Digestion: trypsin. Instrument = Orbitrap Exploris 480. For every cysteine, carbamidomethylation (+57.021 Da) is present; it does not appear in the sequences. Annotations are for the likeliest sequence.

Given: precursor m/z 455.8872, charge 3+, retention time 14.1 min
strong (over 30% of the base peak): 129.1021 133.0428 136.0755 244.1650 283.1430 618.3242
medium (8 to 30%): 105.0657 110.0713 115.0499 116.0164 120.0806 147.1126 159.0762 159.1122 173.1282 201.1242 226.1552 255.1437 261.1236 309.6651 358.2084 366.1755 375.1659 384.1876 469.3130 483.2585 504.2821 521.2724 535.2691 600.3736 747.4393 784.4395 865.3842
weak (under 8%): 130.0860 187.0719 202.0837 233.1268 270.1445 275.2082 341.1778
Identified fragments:
mz,ion
147.11,y1 +K
244.17,y2 +P
358.21,y3 +N
521.27,y4 +Y
618.32,y5 +P
309.67,y5++
865.38,y7 +SC
115.05,b2 +GG
202.08,b3 +S
129.10,y1-H2O
130.09,y1-NH3
226.16,y2-H2O
341.18,y3-NH3
283.14,b4-H2O
384.19,b5-H2O
483.26,b6-H2O
173.13,internal-VT-CO
201.12,internal-VT
233.13,internal-PY-CO
261.12,internal-PY
375.17,internal-PYN
133.04,C(cam) immonium
136.08,Y immonium
Interpretation: GGSVTVSCPYNPK
Assignment confidence: firm
Modified residues: only the fixed ones | Calculated monoisotopic mass: 1364.6395 Da | Precursor error: +0.2 ppm | Share of listed intensity explained: 73% | Bond coverage: 8 of 12